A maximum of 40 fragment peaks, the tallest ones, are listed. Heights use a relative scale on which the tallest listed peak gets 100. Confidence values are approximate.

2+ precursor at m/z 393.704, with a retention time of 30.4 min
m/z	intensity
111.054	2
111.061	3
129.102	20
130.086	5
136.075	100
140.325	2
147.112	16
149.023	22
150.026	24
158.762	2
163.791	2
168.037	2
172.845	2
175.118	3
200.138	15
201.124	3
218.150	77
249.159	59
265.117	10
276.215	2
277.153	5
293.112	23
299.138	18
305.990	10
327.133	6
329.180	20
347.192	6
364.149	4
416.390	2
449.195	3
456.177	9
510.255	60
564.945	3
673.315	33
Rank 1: LYYEAK, 0.99
Elemental formula: C38H55N7O11 | Monoisotopic mass: 785.3960 Da | Backbone bonds with an ion: 5 of 5 | Precursor neutral mass: 785.393 Da
Assigned peaks: imm(Y) 136.08, y2 218.15, y4 510.26, a2 249.16, y5 673.32, internal YE 293.11, y3-H2O 329.18, y1-H2O 129.10, internal YY-CO 299.14, y1 147.11, y2-H2O 200.14, internal YE-CO 265.12, internal YYE 456.18, y3 347.19, internal YY 327.13, b2 277.15, y1-NH3 130.09, internal YEA 364.15, y2-NH3 201.12

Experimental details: This one is from Homo sapiens. Digest: trypsin. The technique used to fragment the peptides was HCD.